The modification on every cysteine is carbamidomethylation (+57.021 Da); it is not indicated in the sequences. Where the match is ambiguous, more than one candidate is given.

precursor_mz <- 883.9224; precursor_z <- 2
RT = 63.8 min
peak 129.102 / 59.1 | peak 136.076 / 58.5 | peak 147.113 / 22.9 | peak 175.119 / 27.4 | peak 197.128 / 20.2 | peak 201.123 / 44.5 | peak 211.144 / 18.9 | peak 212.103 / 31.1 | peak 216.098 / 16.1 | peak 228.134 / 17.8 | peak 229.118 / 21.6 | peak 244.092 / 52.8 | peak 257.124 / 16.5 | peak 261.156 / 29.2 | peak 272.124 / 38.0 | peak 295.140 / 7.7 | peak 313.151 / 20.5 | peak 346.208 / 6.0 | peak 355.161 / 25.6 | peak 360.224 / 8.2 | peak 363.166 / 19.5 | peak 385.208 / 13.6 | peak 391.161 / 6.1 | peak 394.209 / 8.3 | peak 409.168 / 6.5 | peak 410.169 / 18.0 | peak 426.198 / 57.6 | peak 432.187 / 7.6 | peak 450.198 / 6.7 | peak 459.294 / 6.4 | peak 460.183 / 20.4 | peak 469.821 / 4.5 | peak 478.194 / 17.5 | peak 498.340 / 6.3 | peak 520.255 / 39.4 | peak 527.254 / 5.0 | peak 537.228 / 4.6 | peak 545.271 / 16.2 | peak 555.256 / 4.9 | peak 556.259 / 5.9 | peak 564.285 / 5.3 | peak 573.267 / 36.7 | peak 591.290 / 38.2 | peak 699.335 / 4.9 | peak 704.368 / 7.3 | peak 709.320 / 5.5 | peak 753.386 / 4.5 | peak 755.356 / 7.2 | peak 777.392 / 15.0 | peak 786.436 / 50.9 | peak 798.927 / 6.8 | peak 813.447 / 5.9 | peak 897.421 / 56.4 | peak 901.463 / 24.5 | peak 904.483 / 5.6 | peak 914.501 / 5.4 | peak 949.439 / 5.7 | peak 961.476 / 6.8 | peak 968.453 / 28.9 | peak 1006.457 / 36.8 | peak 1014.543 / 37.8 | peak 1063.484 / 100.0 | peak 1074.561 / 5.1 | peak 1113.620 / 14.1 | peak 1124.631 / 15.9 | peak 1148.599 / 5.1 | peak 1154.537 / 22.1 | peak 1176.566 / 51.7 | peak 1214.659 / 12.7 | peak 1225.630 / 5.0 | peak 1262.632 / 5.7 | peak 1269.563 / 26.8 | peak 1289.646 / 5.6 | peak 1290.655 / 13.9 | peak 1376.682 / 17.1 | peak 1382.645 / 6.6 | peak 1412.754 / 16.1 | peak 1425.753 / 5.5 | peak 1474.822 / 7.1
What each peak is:
129.102 y1-18
147.113 y1
216.098 a3
228.134 internal-IGG
244.092 b3
261.156 y2
360.224 y3
363.166 a4
391.161 b4
450.198 a5
460.183 b5-18
478.194 b5
520.255 y4
573.267 b6-18
591.290 y5
777.392 y7
949.439 y9
1006.457 y10
1063.484 y11
1289.646 y13
1376.682 y14
Peptide candidates:
- N(deam)GAFSLIGGGDSVACVNK (prob. 0.98)
Calculated monoisotopic mass: 1765.8305 Da
Precursor mass error: -0.1 ppm
Intensity explained: 37%
Cleavages seen: 12 of 17
Order not fixed by the main ion series: N1-A3, G10-D11, S12-V13

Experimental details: The peptides result from digestion with trypsin. The spectra were recorded on Q Exactive HF.